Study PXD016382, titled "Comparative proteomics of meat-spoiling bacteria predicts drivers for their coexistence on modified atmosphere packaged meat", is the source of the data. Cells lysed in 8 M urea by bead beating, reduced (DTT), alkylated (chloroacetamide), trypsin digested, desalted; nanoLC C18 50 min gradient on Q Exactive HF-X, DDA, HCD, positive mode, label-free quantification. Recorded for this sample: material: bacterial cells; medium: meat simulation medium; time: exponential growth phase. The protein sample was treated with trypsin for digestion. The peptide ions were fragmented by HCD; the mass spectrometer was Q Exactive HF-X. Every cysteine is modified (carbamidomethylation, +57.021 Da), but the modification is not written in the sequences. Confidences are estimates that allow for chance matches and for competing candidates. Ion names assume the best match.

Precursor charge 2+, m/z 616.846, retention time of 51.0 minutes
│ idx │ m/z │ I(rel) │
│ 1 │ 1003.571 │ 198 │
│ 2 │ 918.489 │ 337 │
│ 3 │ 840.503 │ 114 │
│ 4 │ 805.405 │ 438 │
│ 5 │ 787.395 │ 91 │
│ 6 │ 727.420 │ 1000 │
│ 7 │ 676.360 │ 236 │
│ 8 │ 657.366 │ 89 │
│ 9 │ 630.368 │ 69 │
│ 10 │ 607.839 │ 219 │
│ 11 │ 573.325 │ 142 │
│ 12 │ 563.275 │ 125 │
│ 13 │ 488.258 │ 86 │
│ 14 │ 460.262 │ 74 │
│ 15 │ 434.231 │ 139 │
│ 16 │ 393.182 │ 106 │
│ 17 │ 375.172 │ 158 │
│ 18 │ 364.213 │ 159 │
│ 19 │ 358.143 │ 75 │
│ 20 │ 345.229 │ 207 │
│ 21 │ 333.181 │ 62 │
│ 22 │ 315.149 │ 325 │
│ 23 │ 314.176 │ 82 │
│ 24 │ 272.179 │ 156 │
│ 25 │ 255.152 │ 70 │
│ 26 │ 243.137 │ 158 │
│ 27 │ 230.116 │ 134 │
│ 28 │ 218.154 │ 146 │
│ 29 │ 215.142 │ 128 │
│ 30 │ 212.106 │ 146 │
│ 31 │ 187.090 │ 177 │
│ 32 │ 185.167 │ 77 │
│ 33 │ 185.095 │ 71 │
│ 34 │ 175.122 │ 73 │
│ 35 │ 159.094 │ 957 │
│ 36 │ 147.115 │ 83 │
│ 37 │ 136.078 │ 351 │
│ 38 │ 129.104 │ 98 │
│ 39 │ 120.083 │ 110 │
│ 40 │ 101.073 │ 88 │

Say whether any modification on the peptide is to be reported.
Negative.

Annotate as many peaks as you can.
101.073,a1
136.078,immonium Y
175.122,y1
212.106,b2-H2O
230.116,b2
345.229,y3
364.213,y7++
375.172,b3-H2O
393.182,b3
460.262,y4
488.258,b4-H2O
607.839,prec-H2O++
630.368,y6
727.420,y7
840.503,y8
1003.571,y9

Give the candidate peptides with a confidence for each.
  QTYLPGLDGIR (0.99)
Probably mixed in: GAWLELETDAK [z=2] - y1 147.115, y2 218.154, b3 315.149, y3 333.181, y4 434.231, y5 563.275, y6 676.360, y7 805.405, y8 918.489